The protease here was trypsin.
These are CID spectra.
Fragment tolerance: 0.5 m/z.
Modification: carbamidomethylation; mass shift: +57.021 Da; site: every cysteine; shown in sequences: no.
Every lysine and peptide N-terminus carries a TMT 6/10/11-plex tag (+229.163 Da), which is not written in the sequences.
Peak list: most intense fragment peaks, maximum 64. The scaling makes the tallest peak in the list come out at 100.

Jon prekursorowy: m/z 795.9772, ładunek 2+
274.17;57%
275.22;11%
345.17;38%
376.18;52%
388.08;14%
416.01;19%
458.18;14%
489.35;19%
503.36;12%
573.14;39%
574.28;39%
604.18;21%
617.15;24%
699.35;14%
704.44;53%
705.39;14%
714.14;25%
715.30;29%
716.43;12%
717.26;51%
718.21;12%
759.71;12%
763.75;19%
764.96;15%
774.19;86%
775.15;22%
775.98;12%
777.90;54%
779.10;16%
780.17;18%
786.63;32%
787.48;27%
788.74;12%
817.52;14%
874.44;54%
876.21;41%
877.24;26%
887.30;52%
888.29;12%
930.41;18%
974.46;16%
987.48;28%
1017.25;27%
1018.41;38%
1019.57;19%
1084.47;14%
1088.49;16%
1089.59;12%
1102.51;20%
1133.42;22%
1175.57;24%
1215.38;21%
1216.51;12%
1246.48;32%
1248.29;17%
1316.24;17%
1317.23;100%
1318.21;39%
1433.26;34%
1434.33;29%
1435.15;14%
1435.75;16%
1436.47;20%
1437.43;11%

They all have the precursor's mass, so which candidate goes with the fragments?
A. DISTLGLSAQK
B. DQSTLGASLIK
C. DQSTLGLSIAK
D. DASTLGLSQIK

Answer: D
Matched b and y ions: 9 for A, 9 for B, 7 for C and 20 for D.

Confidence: 99%
Peaks accounted for: {"376.18": "y1", "489.35": "y2", "617.15": "y3", "704.44": "y4", "817.52": "y5", "874.44": "y6", "987.48": "y7", "1088.49": "y8", "1175.57": "y9", "1246.48": "y10", "345.17": "b1", "416.01": "b2", "503.36": "b3", "604.18": "b4", "717.26": "b5", "774.19": "b6", "887.30": "b7", "974.46": "b8", "1102.51": "b9", "1215.38": "b10", "699.35": "b5-H2O", "1084.47": "b9-H2O", "388.08": "a2", "786.63": "precursor-H2O^2+", "705.39": "y4 isotope", "718.21": "b5 isotope", "775.15": "b6 isotope", "888.29": "b7 isotope", "1089.59": "y8 isotope", "1216.51": "b10 isotope"}